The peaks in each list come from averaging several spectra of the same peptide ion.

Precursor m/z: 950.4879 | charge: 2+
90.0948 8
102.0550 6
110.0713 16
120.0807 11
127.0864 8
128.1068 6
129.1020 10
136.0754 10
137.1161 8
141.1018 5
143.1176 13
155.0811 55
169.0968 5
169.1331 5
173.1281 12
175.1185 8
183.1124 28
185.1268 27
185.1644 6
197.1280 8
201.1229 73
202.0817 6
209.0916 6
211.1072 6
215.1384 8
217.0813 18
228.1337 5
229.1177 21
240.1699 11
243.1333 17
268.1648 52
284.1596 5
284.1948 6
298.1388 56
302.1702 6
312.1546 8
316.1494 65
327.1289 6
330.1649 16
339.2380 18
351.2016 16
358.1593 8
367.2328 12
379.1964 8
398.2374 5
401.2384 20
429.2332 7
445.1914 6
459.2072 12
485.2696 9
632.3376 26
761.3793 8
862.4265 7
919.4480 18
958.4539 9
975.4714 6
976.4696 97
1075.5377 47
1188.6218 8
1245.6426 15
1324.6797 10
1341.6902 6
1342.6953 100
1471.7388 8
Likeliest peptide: VTDIEPGLVGGTEFSNVR(+10)
Match confidence: secure
Not ruled out: none found
Calculated monoisotopic mass: 1898.9613 Da | Residues whose order the peaks leave open: V1-T2
Labelled peaks:
- 102.0550: Imm-E
- 120.0807: Imm-F
- 127.0864: PG-CO internal
- 155.0811: PG internal
- 173.1281: a2
- 183.1124: b2-H2O
- 185.1268: y1
- 201.1229: b2
- 202.0817: SN internal
- 215.1384: IE-CO internal
- 217.0813: TD internal
- 229.1177: DI internal
- 243.1333: IE internal
- 268.1648: PGL internal
- 284.1948: y2
- 298.1388: b3-H2O
- 312.1546: TDI-H2O internal
- 316.1494: b3
- 330.1649: TDI internal
- 358.1593: DIE internal
- 367.2328: PGLV internal
- 398.2374: y3
- 401.2384: a4
- 429.2332: b4
- 459.2072: TDIE internal
- 485.2696: y4
- 632.3376: y5
- 761.3793: y6
- 862.4265: y7
- 919.4480: y8
- 958.4539: y9-H2O
- 976.4696: y9
- 1075.5377: y10
- 1188.6218: y11
- 1245.6426: y12
- 1324.6797: y13-H2O
- 1342.6953: y13
- 1471.7388: y14

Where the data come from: The biological source of the sample is Escherichia coli. Fragmentation | HCD.